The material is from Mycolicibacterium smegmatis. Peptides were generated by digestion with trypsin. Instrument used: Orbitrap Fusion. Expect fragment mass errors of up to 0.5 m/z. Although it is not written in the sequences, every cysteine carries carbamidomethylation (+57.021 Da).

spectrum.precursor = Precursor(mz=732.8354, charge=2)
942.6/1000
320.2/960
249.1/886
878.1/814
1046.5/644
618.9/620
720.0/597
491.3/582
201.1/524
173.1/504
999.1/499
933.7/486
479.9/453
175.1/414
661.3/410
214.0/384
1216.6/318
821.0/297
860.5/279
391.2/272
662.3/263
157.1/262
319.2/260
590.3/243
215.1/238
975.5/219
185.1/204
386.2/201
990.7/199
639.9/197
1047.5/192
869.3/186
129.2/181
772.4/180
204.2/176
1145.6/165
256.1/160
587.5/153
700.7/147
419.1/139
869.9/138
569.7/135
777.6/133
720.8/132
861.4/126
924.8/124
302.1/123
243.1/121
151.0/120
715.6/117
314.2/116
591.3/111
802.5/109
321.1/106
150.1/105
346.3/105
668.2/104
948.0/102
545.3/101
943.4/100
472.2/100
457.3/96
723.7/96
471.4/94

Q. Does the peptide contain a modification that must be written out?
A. Yes, the peptide carries oxidation on M2.

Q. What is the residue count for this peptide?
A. Length: 15 residues.

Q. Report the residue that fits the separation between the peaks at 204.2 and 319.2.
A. Observed difference: 115.0. Matching residue: aspartate (D). Residue mass: 115.0.

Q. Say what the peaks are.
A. 204.2 y2 +GK | 319.2 y3 +D | 491.3 y5 +GD | 590.3 y6 +V | 661.3 y7 +A | 860.5 y9 +AQ | 975.5 y10 +D | 1046.5 y11 +A | 1145.6 y12 +V | 1216.6 y13 +A | 249.1 b2 +TM(+15.99) | 320.2 b3 +A | 419.1 b4 +V | 129.2 y1-H2O | 302.1 b3-H2O | 472.2 b5-H2O | 391.2 a4 | 591.3 y6 13C | 861.4 y9 13C | 1047.5 y11 13C

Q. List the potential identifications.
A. TM(+15.99)AVADAQAVGDDGK
Estimated probability: 99%

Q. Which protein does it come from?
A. Thioesterase domain-containing protein (MSMEI_6292, I7FUX3), residues 331 to 345; the same sequence is also encoded elsewhere (other genes: 1).

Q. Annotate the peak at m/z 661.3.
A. The ion y7 gives the peak at m/z 661.3; it corresponds to the last 7 residues (AVGDDGK), charge 1+.

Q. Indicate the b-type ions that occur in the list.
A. b2, b3 and b4.